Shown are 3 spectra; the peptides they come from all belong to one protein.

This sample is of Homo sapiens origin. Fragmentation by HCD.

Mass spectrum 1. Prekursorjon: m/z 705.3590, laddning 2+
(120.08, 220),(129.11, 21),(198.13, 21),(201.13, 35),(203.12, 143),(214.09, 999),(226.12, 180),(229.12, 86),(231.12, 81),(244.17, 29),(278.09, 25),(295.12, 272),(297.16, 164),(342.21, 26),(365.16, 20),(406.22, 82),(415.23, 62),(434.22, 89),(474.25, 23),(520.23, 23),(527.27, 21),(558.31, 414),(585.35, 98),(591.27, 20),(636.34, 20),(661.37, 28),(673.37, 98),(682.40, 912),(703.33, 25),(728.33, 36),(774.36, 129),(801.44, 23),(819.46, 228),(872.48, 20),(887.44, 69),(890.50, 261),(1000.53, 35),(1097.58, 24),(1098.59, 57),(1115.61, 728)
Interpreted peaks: F immonium = 120.08, y1-H2O = 129.11, int PQ-CO = 198.13, int PQ = 226.12, b2-CH4SO = 231.12, y2 = 244.17, b2 = 295.12, int PQA = 297.16, y5 = 415.23, int PQAH = 434.22, b4 = 520.23, b5-CH4SO = 527.27, y12(2+) = 558.31, y7 = 585.35, b5 = 591.27, precursor-CH4SO(2+) = 673.37, y8 = 682.40, b6 = 728.33, y9 = 819.46, y10 = 890.50, y12-NH3 = 1098.59, y12 = 1115.61
Putative peptide: FM(+15.99)PQAHPGLGGGPK 99%

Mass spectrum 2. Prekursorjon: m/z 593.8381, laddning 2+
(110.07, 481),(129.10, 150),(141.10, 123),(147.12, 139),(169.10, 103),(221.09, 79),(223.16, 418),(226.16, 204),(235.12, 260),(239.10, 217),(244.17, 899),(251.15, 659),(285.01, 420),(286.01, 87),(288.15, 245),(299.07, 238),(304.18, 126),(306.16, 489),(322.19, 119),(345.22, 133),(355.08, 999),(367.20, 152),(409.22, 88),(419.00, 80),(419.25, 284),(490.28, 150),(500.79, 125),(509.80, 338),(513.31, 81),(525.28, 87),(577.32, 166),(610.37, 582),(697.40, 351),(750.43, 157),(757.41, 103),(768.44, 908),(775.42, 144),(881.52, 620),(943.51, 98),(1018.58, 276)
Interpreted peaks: H immonium = 110.07, y1-H2O = 129.10, a2 = 141.10, y1 = 147.12, b2 = 169.10, int HL-CO = 223.16, y2-H2O = 226.16, int PH = 235.12, y2 = 244.17, int HL = 251.15, b3-H2O = 288.15, b3 = 306.16, int HLA = 322.19, y3 = 345.22, int PPAT = 367.20, int HLAS = 409.22, b4 = 419.25, b5 = 490.28, y10-H2O(2+) = 500.79, y10(2+) = 509.80, y5 = 513.31, b6 = 577.32, y6 = 610.37, y7 = 697.40, y8-H2O = 750.43, y8 = 768.44, y9 = 881.52, b10 = 943.51, y10 = 1018.58
Putative peptide: APHLASPPATPK 99%

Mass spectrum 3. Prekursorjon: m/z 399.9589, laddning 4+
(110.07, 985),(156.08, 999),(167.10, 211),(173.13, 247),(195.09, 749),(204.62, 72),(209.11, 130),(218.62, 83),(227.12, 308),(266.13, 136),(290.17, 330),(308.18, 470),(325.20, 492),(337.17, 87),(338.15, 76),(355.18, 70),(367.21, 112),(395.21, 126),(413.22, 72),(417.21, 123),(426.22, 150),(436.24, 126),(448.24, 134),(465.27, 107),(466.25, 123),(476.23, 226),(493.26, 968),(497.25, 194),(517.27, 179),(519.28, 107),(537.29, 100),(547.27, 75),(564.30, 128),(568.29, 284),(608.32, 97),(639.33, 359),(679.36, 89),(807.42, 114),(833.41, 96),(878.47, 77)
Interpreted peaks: H immonium = 110.07, y1 = 156.08, a2 = 167.10, b2 = 195.09, y2-H2O = 209.11, b4(2+) = 218.62, y2 = 227.12, int GHA = 266.13, b3-H2O = 290.17, b3 = 308.18, y3-H2O = 337.17, y3-NH3 = 338.15, y3 = 355.18, int SLGH = 395.21, y9(2+) = 417.21, y4 = 426.22, b4 = 436.24, a5 = 465.27, b5-NH3 = 476.23, b5 = 493.26, y5 = 497.25, y11(2+) = 517.27, b6-NH3 = 547.27, b6 = 564.30, y6 = 568.29, y7 = 639.33, y9 = 833.41
Putative peptide: HGLQGASLGHAAAAQAH 99%

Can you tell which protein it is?
Transcription factor Gibbin (AHDC1, Q5TGY3).